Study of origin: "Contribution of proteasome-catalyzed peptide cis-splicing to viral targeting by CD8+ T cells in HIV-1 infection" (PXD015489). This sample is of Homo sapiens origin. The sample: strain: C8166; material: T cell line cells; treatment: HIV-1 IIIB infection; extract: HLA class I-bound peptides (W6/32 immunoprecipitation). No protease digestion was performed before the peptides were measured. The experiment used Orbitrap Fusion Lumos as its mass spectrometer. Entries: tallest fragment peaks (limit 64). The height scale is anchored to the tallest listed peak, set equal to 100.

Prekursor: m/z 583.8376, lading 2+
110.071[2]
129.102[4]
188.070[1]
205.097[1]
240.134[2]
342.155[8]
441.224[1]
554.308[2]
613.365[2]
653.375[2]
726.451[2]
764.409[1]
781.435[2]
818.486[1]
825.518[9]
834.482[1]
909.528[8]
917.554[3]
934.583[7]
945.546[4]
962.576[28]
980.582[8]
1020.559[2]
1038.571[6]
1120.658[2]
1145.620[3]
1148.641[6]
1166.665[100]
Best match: KEKQVLVHW
Reliability: 0.99
Precursor mass error: -0.1 ppm
Matched intensity: 86%
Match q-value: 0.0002
Species: Homo sapiens
Neutral mass: 1165.661 Da
Identified fragments: 205.097: y1 +W | 342.155: y2 +H | 441.224: y3 +V | 554.308: y4 +L | 653.375: y5 +V | 781.435: y6 +Q | 909.528: y7 +K | 1038.571: y8 +E | 613.365: b5 | 726.451: b6 +L | 825.518: b7 +V | 962.576: b8 +H | 764.409: y6-NH3 | 1020.559: y8-H2O | 240.134: b2-H2O | 945.546: b8-NH3 | 934.583: a8 | 1166.665: parent | 110.071: imm H